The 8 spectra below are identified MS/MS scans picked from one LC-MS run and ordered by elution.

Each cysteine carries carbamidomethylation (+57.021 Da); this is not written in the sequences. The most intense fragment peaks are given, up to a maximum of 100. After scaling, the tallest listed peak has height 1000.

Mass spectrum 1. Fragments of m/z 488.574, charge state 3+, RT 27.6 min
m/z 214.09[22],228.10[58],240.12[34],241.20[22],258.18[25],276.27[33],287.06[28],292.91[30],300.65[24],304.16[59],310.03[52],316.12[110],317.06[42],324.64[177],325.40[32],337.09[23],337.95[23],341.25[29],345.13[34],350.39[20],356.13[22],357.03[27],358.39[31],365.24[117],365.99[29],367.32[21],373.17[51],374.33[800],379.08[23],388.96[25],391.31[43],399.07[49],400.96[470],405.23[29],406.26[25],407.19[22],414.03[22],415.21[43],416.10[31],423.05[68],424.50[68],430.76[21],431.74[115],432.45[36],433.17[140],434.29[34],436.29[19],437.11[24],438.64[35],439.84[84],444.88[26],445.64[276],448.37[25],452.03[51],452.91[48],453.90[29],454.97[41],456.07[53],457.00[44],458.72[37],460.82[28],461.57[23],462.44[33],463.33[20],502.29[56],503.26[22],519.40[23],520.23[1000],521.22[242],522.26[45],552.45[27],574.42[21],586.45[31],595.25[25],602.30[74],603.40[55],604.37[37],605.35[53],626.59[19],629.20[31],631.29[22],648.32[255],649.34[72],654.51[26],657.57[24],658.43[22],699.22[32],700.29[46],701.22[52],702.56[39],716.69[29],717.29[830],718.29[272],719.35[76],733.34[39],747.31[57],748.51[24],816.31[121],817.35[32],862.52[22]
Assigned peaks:
- y2 +RE, 304.16
- y3 +E, 433.17
- y4 +S, 520.23
- y5 +K, 648.32
- y5++, 324.64
- y6++ +V, 374.33
- y7++ +D, 431.74
- b2 +RT, 258.18
- b3 +S, 345.13
- b5 +QE, 602.30
- b6 +D, 717.29
- b7 +V, 816.31
- b11+++, 439.84
- y6-H2O++, 365.24
- y3 isotope, 434.29
- y4 isotope, 521.22
- y5 isotope, 649.34
- b6 isotope, 718.29
- b7 isotope, 817.35
Top hit: RTSQEDVKSERE (prob. 0.99)
Modified residues: none | Calculated mass: 1462.7012 Da | Matched intensity: 56% | Protein's organism: Schizosaccharomyces pombe

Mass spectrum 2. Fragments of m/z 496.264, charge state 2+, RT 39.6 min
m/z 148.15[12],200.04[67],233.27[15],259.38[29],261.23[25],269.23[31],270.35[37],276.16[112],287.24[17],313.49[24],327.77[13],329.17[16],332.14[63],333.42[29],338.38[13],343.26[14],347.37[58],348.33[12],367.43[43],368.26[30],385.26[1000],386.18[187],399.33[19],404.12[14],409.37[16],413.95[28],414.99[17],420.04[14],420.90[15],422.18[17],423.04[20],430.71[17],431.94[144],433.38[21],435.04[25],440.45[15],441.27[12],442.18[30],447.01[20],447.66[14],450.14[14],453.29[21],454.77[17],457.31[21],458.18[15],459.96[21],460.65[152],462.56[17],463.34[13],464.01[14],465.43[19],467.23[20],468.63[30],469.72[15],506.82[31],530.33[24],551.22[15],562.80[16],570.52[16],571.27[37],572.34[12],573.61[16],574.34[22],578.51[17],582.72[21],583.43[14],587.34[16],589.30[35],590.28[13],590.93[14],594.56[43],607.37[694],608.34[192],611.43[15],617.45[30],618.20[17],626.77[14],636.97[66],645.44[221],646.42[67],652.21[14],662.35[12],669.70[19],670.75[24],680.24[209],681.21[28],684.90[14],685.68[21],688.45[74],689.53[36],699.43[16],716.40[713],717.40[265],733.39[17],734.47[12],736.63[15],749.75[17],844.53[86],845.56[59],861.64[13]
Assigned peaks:
- y2 +KE, 276.16
- y3 +A, 347.37
- y5 +PY, 607.37
- b2 +RL, 270.35
- b3 +D, 385.26
- b5 +PY, 645.44
- b6 +A, 716.40
- b7 +K, 844.53
- y5-H2O, 589.30
- a6, 688.45
- b3 isotope, 386.18
- y5-H2O isotope, 590.28
- y5 isotope, 608.34
- b5 isotope, 646.42
- b6 isotope, 717.40
- b7 isotope, 845.56
Top hit: RLDPYAKE (prob. 0.99)
Modified residues: none | Calculated mass: 990.5134 Da | Matched intensity: 63% | Protein's organism: Schizosaccharomyces pombe

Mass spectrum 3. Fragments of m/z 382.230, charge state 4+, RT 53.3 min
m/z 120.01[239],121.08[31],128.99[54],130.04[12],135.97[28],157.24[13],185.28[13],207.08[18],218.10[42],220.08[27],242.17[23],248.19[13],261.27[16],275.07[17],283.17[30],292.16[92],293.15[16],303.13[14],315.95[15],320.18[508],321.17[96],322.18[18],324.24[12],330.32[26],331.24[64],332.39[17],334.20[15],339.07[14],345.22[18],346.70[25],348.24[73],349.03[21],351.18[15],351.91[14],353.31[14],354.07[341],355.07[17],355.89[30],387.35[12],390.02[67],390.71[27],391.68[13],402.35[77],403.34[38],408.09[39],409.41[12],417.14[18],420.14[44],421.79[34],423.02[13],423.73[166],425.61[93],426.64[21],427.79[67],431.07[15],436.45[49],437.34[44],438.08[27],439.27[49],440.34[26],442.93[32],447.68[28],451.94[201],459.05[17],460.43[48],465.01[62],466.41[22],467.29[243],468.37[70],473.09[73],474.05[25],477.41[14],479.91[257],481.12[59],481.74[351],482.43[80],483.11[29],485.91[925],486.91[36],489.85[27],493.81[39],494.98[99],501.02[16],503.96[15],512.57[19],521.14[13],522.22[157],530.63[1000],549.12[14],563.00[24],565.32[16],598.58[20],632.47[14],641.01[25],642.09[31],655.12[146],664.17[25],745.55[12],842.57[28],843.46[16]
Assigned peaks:
- y2 +KA, 218.10
- y3 +L, 331.24
- y4 +A, 402.35
- y7++ +RKY, 425.61
- y9++ +PL, 530.63
- y9+++, 354.07
- b2 +RY, 320.18
- b3 +F, 467.29
- b8++, 563.00
- b10++ +AL, 655.12
- b11+++ +K, 479.91
- a2, 292.16
- a3, 439.27
- y8++ or b7++, 481.74
- imm. F, 120.01
- imm. Y, 135.97
- b3 isotope, 468.37
Top hit: RYFPLRKYALKA (prob. 0.99)
Modified residues: none | Calculated mass: 1524.8929 Da | Matched intensity: 49% | Protein's organism: Schizosaccharomyces pombe

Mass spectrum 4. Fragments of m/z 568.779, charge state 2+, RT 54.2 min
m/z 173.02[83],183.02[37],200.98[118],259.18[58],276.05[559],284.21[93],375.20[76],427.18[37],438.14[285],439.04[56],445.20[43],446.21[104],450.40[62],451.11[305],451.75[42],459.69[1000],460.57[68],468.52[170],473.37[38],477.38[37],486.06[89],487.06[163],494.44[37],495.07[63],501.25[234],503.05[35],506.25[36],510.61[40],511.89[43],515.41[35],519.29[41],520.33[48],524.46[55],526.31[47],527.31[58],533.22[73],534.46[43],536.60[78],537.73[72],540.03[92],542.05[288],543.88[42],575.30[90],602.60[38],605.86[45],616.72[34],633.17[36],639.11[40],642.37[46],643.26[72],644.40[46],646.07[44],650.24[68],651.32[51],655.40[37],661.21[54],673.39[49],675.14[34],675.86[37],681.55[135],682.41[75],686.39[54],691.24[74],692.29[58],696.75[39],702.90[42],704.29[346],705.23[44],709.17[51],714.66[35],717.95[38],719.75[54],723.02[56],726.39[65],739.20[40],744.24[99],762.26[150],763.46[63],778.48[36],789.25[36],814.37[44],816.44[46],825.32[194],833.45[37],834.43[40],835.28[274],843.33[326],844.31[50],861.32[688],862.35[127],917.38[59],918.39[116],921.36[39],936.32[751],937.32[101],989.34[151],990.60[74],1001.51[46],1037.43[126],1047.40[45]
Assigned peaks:
- y2 +KE, 276.05
- y3 +V, 375.20
- y4 +A, 446.21
- y5 +E, 575.30
- y6 +E, 704.29
- y7 +M, 835.28
- y8 +T, 936.32
- y9 +T, 1037.43
- b2 +VT, 200.98
- b6, 691.24
- b7 +A, 762.26
- b8 +V, 861.32
- b9 +K, 989.34
- y8-H2O, 918.39
- y8-H2O++, 459.69
- b2-H2O, 183.02
- b3-H2O, 284.21
- b7-H2O, 744.24
- b8-H2O, 843.33
- a2, 173.02
- y6 isotope, 705.23
- b8-H2O isotope, 844.31
- b8 isotope, 862.35
- y8 isotope, 937.32
Top hit: VTTMEEAVKE (prob. 0.99)
Modified residues: none | Calculated mass: 1135.5431 Da | Matched intensity: 52% | Protein's organism: Schizosaccharomyces pombe

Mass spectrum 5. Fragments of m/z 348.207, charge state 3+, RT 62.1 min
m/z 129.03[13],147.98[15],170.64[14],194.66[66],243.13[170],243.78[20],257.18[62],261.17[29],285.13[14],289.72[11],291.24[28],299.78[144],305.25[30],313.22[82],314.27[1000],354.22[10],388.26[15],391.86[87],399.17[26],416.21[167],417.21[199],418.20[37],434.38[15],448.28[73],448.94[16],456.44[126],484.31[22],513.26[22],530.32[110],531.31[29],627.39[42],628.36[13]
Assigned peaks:
- y2 +LE, 261.17
- y3 +R, 417.21
- y4 +L, 530.32
- y5 +P, 627.39
- y5++, 314.27
- y8++ +KGV, 456.44
- b4, 416.21
- b5 +P, 513.26
- b7++ +LR, 391.86
- b8++ +L, 448.28
- b2-NH3 or y2-H2O, 243.13
- y3 isotope, 418.20
- y4 isotope, 531.31
- y5 isotope, 628.36
Top hit: MKGVPLRLE (prob. 0.99)
Modified residues: none | Calculated mass: 1041.6005 Da | Matched intensity: 78% | Protein's organism: Schizosaccharomyces pombe

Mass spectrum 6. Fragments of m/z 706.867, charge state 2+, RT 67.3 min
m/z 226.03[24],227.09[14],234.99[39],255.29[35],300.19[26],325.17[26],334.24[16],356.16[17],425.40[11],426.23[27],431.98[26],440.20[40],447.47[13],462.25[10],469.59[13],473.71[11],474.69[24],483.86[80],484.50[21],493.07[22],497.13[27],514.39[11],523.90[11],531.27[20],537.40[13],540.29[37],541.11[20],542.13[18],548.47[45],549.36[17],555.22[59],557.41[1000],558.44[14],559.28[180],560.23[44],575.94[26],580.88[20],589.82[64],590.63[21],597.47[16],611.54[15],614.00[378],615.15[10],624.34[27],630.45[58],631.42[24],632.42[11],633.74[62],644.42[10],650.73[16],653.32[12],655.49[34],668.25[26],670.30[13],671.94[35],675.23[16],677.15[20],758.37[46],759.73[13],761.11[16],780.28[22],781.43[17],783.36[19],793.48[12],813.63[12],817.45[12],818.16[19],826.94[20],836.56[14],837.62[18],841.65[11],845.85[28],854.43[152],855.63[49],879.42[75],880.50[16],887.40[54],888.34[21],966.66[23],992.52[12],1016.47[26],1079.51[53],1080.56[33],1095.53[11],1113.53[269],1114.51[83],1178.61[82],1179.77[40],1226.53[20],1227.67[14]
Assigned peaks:
- y2 +SE, 234.99
- y5 +PQV, 559.28
- y7 +KA, 758.37
- y8 +E, 887.40
- y9 +E, 1016.47
- y10 +P, 1113.53
- y10++, 557.41
- y11 +L, 1226.53
- y11++, 614.00
- b3 +SVL, 300.19
- b8, 854.43
- b10 +PQ, 1079.51
- b11 +V, 1178.61
- y5 isotope, 560.23
- b8 isotope, 855.63
- y8 isotope, 888.34
- b10 isotope, 1080.56
- y10 isotope, 1114.51
- b11 isotope, 1179.77
- y11 isotope, 1227.67
Top hit: SVLPEEKAPQVSE (prob. 0.99)
Modified residues: none | Calculated mass: 1411.7195 Da | Matched intensity: 62% | Protein's organism: Schizosaccharomyces pombe

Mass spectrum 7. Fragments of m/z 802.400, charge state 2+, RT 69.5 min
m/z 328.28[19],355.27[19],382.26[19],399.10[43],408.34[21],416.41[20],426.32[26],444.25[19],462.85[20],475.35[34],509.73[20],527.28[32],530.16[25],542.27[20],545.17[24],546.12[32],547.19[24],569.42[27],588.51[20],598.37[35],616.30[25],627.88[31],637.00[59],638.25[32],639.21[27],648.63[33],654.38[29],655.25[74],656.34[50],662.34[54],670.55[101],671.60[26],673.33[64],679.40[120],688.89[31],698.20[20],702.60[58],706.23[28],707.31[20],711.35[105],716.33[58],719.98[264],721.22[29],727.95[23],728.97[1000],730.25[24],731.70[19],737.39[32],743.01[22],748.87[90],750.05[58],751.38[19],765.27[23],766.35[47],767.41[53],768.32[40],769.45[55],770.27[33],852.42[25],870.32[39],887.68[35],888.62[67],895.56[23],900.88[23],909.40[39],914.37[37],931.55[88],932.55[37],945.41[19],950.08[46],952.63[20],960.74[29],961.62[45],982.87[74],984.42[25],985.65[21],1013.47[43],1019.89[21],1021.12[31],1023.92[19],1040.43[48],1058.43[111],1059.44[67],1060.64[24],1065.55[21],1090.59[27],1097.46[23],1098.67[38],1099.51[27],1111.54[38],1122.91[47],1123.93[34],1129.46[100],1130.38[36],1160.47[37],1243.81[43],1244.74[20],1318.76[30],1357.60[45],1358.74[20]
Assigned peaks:
- y5, 546.12
- y7 +GL, 716.33
- y9 +QS, 931.55
- y11 +TQ, 1160.47
- b5, 444.25
- b6 +T, 545.17
- b7 +Q, 673.33
- b10 +QSG, 945.41
- b11 +L, 1058.43
- b12 +A, 1129.46
- b14 +NN, 1357.60
- y9-NH3, 914.37
- b5-H2O, 426.32
- b6-H2O, 527.28
- b7-H2O, 655.25
- b9-H2O, 870.32
- b11-H2O, 1040.43
- b12-H2O, 1111.54
- y9 isotope, 932.55
- b12 isotope, 1130.38
- b14 isotope, 1358.74
Top hit: LATSATQQSGLANNVE (prob. 0.99)
Modified residues: none | Calculated mass: 1602.7849 Da | Matched intensity: 20% | Protein's organism: Schizosaccharomyces pombe

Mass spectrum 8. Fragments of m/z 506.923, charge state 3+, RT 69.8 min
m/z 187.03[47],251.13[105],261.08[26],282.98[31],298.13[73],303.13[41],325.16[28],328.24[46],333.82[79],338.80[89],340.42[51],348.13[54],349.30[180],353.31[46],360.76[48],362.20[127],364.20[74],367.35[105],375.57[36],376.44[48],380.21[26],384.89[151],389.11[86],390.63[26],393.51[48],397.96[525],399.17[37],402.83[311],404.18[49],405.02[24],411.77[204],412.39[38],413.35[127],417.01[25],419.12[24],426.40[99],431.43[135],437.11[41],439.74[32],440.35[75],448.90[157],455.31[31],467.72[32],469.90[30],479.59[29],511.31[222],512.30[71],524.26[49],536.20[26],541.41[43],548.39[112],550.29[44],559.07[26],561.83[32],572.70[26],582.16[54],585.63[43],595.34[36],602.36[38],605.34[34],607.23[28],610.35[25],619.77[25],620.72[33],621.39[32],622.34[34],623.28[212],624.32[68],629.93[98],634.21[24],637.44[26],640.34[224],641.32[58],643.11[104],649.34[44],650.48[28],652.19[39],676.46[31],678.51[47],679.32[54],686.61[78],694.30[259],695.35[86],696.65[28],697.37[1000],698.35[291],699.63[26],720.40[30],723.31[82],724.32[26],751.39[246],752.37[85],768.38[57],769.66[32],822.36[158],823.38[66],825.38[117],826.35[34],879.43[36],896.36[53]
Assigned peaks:
- y2 +LE, 261.08
- y4 +LH, 511.31
- y5 +E, 640.34
- y6 +G, 697.37
- y6++, 349.30
- y7 +A, 768.38
- y7++, 384.89
- y8 +G, 825.38
- y8++, 413.35
- y9 +A, 896.36
- y9++, 448.90
- b5, 524.26
- b7 +VA, 694.30
- b8 +G, 751.39
- b9 +A, 822.36
- b9++, 411.77
- b10 +G, 879.43
- b13++ +ELH, 629.93
- y3-H2O, 380.21
- y5-H2O, 622.34
- b7-H2O++, 338.80
- b8-H2O++, 367.35
- b9-H2O++, 402.83
- b10-H2O++, 431.43
- b6 or y12++, 623.28
- y4 isotope, 512.30
- y5 isotope, 641.32
- b7 isotope, 695.35
- y6 isotope, 698.35
- b8 isotope, 752.37
- b9 isotope, 823.38
- y8 isotope, 826.35
Top hit: SGEHIVAGAGELHLE (prob. 0.99)
Modified residues: none | Calculated mass: 1517.7474 Da | Matched intensity: 58% | Protein's organism: Schizosaccharomyces pombe

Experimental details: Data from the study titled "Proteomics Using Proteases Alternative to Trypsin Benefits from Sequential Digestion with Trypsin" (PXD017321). The sample originates from Schizosaccharomyces pombe OY26. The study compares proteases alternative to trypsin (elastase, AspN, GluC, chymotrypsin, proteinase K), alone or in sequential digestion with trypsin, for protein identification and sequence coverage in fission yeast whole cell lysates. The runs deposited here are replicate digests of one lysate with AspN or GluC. Recorded for this sample: strain: oy26; material: whole cell lysate; extract: in-gel digest with GluC. Protease: Glu-C. Precursors were fragmented using CID; instrument: LTQ Orbitrap Elite. MS2 resolution: low (0.5 m/z tolerance).